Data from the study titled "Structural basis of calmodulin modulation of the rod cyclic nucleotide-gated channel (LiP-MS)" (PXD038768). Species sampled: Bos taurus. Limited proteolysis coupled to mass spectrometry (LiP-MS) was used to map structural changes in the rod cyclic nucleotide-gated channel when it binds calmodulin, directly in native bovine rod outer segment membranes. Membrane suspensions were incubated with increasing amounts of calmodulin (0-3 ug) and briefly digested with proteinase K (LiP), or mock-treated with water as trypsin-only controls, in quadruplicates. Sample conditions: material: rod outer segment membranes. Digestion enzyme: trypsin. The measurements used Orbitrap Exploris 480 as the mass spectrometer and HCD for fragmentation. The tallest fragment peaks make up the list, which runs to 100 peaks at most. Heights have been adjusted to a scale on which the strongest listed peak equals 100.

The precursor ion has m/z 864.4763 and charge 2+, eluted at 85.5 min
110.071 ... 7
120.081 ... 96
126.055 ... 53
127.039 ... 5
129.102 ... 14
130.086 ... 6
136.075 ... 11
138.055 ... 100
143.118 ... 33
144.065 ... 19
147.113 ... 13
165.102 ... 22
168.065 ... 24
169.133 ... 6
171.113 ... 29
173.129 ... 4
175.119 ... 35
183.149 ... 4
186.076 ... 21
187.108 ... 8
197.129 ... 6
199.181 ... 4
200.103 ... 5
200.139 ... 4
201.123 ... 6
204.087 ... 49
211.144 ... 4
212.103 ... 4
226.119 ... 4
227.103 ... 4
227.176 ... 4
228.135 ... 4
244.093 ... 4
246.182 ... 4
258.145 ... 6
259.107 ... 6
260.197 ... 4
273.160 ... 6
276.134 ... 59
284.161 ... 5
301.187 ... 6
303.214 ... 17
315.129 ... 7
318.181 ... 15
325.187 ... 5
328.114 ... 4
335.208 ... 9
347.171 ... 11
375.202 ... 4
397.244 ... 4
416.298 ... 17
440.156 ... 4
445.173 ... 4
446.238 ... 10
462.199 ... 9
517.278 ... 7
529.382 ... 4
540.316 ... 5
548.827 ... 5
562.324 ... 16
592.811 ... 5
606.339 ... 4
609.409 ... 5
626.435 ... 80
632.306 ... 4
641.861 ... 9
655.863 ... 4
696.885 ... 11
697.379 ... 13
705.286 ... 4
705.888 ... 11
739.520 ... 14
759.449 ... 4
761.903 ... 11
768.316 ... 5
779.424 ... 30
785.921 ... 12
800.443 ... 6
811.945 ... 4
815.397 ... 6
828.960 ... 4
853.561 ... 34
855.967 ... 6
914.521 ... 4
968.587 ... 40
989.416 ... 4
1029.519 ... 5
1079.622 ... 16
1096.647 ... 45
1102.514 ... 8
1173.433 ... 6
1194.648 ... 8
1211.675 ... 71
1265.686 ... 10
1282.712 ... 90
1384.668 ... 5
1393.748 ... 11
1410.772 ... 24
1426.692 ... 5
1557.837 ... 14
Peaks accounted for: 120.081 Imm-F; 143.118 a2; 171.113 b2; 175.119 y1; 183.149 internal LP-CO; 199.181 internal IL-CO; 200.103 internal QA; 200.139 internal NL-CO; 211.144 internal LP; 227.176 internal IL; 228.135 internal NL; 244.093 internal N[+0.9840]Q; 276.134 internal FQ; 303.214 y2; 315.129 internal QAN[+0.9840]; 318.181 b3; 325.187 internal NLP; 347.171 internal FQA; 375.202 internal VFQ; 416.298 y3; 446.238 b4; 462.199 internal FQAN[+0.9840]; 517.278 b5; 529.382 y4; 540.316 y9-NH3²⁺; 548.827 y9²⁺; 606.339 y10²⁺; 609.409 y5-NH3; 626.435 y5; 632.306 b6; 641.861 y11²⁺; 696.885 y12-H2O²⁺; 697.379 y12-NH3²⁺; 705.888 y12²⁺; 739.520 y6; 779.424 y13²⁺; 828.960 y14²⁺; 853.561 y7; 855.967 p-NH3²⁺; 968.587 y8; 1079.622 y9-NH3; 1096.647 y9; 1102.514 b10; 1194.648 y10-NH3; 1211.675 y10; 1265.686 y11-NH3; 1282.712 y11; 1393.748 y12-NH3; 1410.772 y12; 1557.837 y13
Ranking:
1. AVFQAN[+0.9840]QDNLPILKR, 99%
Modified residues: deamidation on N6; Molecular formula: C77H126N22O23; Cleavages seen: 14 of 14; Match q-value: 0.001; Protein: Sodium/potassium-transporting ATPase subunit alpha-1 (ATP1A1, Q08DA1); Location: 429-443; Species: Bos taurus